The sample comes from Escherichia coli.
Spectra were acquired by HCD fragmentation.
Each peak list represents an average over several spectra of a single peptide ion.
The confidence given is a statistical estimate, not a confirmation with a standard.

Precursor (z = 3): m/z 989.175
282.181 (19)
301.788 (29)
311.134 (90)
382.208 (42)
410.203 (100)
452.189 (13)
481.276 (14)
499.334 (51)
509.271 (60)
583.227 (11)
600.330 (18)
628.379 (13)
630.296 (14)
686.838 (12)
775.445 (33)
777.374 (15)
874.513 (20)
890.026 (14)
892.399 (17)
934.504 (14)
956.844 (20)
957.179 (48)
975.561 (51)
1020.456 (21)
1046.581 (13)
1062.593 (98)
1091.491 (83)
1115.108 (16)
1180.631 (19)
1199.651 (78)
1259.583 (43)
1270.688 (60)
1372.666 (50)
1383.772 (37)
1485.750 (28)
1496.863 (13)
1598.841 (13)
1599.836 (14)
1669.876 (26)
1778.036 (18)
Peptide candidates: {"QAQVVMH(+79.97)DQAPALIIAHSTVFEPVRK": 0.90}
Modified residues: phosphorylation on H7
Elemental formula: C129H210N37O39PS
Monoisotopic mass: 2964.5045 Da
Matched intensity: 57%
Cleavages seen: 12 of 25
From protein: Dipeptide-binding protein (dppA, P23847)
Protein's organism: Escherichia coli
Fragment assignments: [(282.18, "PAL internal"), (311.13, "b3-NH3"), (410.20, "b4-NH3"), (499.33, "y4"), (509.27, "b5-NH3"), (600.33, "y10^2"), (628.38, "y5"), (775.45, "y6"), (874.51, "y7"), (975.56, "y8"), (1046.58, "y19^2"), (1062.59, "y9"), (1199.65, "y10"), (1270.69, "y11"), (1383.77, "y12"), (1496.86, "y13"), (1778.04, "y16")]